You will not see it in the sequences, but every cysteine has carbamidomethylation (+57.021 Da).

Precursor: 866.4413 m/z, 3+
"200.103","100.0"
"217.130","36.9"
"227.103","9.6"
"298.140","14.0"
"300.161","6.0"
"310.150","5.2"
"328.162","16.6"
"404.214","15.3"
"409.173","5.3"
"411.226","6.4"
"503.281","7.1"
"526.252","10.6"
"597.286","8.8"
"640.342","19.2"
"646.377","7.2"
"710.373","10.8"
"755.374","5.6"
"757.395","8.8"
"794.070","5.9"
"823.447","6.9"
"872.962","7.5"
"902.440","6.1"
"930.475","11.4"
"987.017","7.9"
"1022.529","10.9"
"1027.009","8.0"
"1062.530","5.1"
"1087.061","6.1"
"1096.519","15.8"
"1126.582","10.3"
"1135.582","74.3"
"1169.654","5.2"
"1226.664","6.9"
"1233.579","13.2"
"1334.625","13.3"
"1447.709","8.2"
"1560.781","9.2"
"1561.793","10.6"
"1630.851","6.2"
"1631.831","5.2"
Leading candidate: GAAQPEALDAILLTHGHFDHVGEAK
Reliability: 99%
Matched intensity: 77%
Bonds covered: 17 of 24
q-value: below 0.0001
Annotated peaks:
ion	m/z
b3	200.103
y21 2+	1135.582
y6	640.342
b4	328.162
y10	1096.519
y4	404.214
int(PEA)	298.140
y12	1334.625
y11	1233.579
y17 2+	930.475
y19 2+	1022.529
y14 iso1	1561.793
int(PEALD)	526.252
y21-H2O 2+	1126.582
int(PE)	227.103
y14	1560.781
int(PEALDA)	597.286
y13	1447.709
y18 2+	987.017
y16 2+	872.962
y5	503.281
int(PEAL)	411.226
y8	902.440
y20 2+	1087.061
y7	755.374
b4-H2O	310.150

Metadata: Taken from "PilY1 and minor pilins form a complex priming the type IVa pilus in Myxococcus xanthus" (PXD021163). Sample from Myxococcus xanthus DK 1622. Sample details: strain: DK1622 derivative. The protein sample was treated with trypsin for digestion. The instrument used was Q Exactive.